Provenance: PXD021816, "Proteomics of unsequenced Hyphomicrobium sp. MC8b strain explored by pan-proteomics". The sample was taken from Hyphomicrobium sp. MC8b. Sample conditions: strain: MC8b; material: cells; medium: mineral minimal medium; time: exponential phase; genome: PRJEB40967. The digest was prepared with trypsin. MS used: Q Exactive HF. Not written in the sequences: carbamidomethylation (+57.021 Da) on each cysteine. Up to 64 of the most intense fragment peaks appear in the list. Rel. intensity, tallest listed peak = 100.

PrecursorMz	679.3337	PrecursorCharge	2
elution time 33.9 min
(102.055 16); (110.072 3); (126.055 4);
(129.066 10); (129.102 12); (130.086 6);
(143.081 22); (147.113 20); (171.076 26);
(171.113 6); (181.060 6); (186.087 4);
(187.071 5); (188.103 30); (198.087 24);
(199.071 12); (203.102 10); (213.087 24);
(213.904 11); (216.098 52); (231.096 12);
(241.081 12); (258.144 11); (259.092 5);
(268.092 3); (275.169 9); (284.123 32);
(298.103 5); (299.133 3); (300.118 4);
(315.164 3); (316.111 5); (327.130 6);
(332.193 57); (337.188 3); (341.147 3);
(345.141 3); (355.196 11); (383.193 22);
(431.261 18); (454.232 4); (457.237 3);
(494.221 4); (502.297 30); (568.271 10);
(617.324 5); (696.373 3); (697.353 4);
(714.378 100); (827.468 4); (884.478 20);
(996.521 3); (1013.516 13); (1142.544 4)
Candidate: NTEEGLPDAVGQK (confidence 99%)
Calculated mass: 1356.6521 Da; Mass error: +0.5 ppm; Intensity explained: 83%; Bonds covered: 11 of 12; Neutral mass: 1356.653 Da
Identified fragments: 147.113 y1; 275.169 y2; 332.193 y3; 431.261 y4; 502.297 y5; 617.324 y6; 714.378 y7; 827.468 y8; 884.478 y9; 1013.516 y10; 216.098 b2; 345.141 b3; 129.102 y1-H2O; 130.086 y1-NH3; 258.144 y2-NH3; 315.164 y3-NH3; 696.373 y7-H2O; 697.353 y7-NH3; 198.087 b2-H2O; 199.071 b2-NH3; 327.130 b3-H2O; 188.103 a2; 171.113 internal-GL; 186.087 internal-GQ; 187.071 internal-EG; 203.102 internal-TE-CO; 213.087 internal-PD; 231.096 internal-TE; 241.081 internal-EE-H2O; 259.092 internal-EE; 284.123 internal-PDA; 298.103 internal-EEG-H2O; 316.111 internal-EEG; 383.193 internal-GLPD; 568.271 internal-PDAVGQ; 102.055 immonium E